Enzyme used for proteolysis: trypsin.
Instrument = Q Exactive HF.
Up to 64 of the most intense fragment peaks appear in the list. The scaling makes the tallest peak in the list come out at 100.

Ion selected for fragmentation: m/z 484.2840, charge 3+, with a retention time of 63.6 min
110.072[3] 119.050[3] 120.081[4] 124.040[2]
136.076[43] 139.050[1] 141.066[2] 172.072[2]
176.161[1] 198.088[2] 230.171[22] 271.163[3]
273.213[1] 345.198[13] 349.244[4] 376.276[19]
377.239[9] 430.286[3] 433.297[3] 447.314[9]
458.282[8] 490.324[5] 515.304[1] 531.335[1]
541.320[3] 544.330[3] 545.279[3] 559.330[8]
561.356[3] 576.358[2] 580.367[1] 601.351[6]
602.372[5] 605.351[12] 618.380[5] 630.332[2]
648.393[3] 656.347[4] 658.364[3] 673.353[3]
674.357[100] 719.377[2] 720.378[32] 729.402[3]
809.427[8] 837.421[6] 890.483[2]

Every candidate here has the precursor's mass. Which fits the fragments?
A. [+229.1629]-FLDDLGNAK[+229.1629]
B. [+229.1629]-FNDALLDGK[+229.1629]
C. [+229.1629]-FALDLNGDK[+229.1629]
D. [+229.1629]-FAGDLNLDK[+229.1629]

Final answer: A, [+229.1629]-FLDDLGNAK[+229.1629]. Per candidate, the matched b and y ions number 9 for A, 3 for B, 4 for C and 2 for D.

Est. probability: 99%
Labelled peaks:
  720.378 b4+
  230.171 intact tag
  376.276 y1+
  605.351 b3+
  377.239 b1+
  447.314 y2+
  601.351 y4-NH3+
  618.380 y4+
  490.324 b2+
  349.244 a1+
  120.081 immonium F
  430.286 y2-NH3+
  561.356 y3+
  544.330 y3-NH3+
  890.483 b6+